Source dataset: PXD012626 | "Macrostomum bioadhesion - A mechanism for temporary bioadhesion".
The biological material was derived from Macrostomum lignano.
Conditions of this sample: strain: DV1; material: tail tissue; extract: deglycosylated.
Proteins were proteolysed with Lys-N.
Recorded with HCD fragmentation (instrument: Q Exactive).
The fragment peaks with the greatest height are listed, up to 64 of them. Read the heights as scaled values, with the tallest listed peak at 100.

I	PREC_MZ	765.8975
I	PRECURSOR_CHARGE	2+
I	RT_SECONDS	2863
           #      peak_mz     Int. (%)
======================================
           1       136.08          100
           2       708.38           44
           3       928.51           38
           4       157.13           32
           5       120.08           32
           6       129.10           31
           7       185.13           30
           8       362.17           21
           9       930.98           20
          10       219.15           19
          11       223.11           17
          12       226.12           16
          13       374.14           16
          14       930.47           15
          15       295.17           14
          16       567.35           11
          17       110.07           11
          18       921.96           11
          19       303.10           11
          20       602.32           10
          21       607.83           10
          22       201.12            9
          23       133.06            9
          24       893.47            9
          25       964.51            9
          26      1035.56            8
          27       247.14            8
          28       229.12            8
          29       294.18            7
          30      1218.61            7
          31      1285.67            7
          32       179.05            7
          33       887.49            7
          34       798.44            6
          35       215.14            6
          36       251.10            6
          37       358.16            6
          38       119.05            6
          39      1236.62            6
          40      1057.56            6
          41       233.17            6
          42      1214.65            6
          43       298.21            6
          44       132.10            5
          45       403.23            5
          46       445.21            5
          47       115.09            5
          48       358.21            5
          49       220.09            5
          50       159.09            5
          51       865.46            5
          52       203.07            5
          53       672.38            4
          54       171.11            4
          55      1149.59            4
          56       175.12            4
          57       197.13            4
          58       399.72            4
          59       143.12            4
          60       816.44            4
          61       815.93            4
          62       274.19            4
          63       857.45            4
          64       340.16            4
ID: ALLTEVHEAANSYL
Confidence: 0.99
PTMs: none; Chemical formula: C68H107N17O23; Calculated monoisotopic mass: 1529.7726 Da; Precursor mass error: +5.1 ppm; Explained intensity: 32%; Bond coverage: 8 of 13; Protein match: ATP synthase subunit d, mitochondrial (A0A1I8H8U1); Location: 109-122; Measured neutral mass: 1529.780 Da; Cleavage: one end was not made by the enzyme; Residues the ladder does not order: A1-L2, T4-E8
Interpreted peaks: 110.07 -> imm. H, 132.10 -> y1+, 136.08 -> imm. Y, 157.13 -> a2+, 185.13 -> b2+, 295.17 -> y2+, 298.21 -> b3+, 893.47 -> b8+, 964.51 -> b9+, 1035.56 -> b10+, 1149.59 -> b11+, 1218.61 -> b12-H2O+, 1236.62 -> b12+